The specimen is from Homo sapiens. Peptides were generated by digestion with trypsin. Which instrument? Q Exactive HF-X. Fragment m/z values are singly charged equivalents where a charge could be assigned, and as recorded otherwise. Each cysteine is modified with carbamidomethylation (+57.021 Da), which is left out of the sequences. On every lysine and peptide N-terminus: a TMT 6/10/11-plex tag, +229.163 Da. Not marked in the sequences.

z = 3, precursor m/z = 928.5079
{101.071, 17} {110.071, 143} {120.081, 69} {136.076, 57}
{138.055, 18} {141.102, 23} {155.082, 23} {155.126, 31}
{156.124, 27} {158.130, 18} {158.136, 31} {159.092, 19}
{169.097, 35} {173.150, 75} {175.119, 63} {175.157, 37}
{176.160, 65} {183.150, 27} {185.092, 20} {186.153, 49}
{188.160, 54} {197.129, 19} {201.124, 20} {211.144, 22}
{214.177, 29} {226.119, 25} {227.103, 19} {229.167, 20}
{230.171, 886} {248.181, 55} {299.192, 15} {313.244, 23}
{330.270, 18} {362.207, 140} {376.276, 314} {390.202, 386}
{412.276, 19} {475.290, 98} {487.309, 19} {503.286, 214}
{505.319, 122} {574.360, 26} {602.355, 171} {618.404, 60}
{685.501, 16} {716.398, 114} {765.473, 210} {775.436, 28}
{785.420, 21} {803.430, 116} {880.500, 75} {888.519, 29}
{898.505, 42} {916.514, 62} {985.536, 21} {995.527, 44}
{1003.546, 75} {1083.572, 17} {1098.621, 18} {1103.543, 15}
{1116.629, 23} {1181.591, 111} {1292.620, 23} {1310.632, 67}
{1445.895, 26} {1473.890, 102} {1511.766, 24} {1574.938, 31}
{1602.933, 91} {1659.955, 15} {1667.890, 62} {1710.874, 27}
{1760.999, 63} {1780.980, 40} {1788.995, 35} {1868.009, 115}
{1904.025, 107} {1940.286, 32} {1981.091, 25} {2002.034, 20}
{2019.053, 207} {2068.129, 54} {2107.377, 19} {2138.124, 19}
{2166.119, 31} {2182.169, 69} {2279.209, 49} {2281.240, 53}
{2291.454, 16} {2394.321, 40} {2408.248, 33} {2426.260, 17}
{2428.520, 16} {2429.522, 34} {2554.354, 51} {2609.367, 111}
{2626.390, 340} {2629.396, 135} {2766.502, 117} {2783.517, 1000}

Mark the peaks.
* 376.276 = y1 +K
* 505.319 = y2 +E
* 618.404 = y3 +L
* 765.473 = y4 +F
* 880.500 = y5 +D
* 995.527 = y6 +D
* 1181.591 = y8 +GE
* 1310.632 = y9 +E
* 1667.890 = y10 +K
* 1780.980 = y11 +L
* 1868.009 = y12 +S
* 1981.091 = y13 +I
* 2068.129 = y14 +S
* 2182.169 = y15 +N
* 2281.240 = y16 +V
* 2394.321 = y17 +I
* 390.202 = b1 +C
* 503.286 = b2 +I
* 602.355 = b3 +V
* 716.398 = b4 +N
* 803.430 = b5 +S
* 916.514 = b6 +I
* 1003.546 = b7 +S
* 1116.629 = b8 +L
* 1473.890 = b9 +K
* 1602.933 = b10 +E
* 1659.955 = b11 +G
* 1788.995 = b12 +E
* 1904.025 = b13 +D
* 2019.053 = b14 +D
* 2166.119 = b15 +F
* 1083.572 = b15++
* 2279.209 = b16 +L
* 2408.248 = b17 +E
* 487.309 = y2-H2O
* 1292.620 = y9-H2O
* 785.420 = b5-H2O
* 898.505 = b6-H2O
* 985.536 = b7-H2O
* 1098.621 = b8-H2O
* 2002.034 = b14-NH3
* 362.207 = a1
* 475.290 = a2
* 574.360 = a3
* 775.436 = a5
* 888.519 = a6
* 1445.895 = a9
* 1574.938 = a10
* 1760.999 = a12
* 2138.124 = a15
* 2783.517 = prec
* 201.124 = SI internal
* 120.081 = Imm-F
* 230.171 = intact tag

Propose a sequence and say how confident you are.
CIVNSISLKEGEDDFLEK
ID confidence: confident, 99%
Alternative assignments: -

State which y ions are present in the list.
y1, y2, y3, y4, y5, y6, y8, y9, y10, y11, y12, y13, y14, y15, y16 and y17.

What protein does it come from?
Methionine synthase (MTR, Q99707), residues 467 to 484.

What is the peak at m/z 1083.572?
m/z: 1083.572 | Ion: b15++ | Description: the first 15 residues (CIVNSISLKEGEDDF), charge 2+